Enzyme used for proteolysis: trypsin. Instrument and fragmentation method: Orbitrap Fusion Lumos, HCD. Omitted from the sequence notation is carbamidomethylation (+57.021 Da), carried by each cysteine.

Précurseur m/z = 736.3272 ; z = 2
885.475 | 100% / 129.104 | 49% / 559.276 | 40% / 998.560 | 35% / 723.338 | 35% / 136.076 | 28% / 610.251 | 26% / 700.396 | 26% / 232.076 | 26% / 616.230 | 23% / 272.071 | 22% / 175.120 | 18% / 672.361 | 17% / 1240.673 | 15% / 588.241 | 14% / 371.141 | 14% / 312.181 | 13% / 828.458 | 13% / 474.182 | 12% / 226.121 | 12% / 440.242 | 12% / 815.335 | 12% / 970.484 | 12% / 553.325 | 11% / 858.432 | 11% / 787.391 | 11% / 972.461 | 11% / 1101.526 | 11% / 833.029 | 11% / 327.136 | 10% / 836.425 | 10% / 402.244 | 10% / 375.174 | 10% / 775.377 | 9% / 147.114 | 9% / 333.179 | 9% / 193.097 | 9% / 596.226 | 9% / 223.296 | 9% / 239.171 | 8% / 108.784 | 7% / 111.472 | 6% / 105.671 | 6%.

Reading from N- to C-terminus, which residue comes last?
The residue is lysine (K).

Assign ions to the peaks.
147.114 y1, 333.179 y3, 559.276 y5, 672.361 y6, 787.391 y7, 858.432 y8, 972.461 y9, 272.071 b2, 371.141 b3, 129.104 y1-H2O

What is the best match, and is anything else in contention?
#1 (pyro)-QCVENADLPEGEK [near certain, 99%]

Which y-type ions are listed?
y1, y3, y5, y6, y7, y8 and y9.

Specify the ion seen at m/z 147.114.
At m/z 147.114: y1, corresponding to the last residue (K), charge 1+.

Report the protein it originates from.
26S proteasome non-ATPase regulatory subunit 1 (PSMD1, Q99460), residues 111 to 123.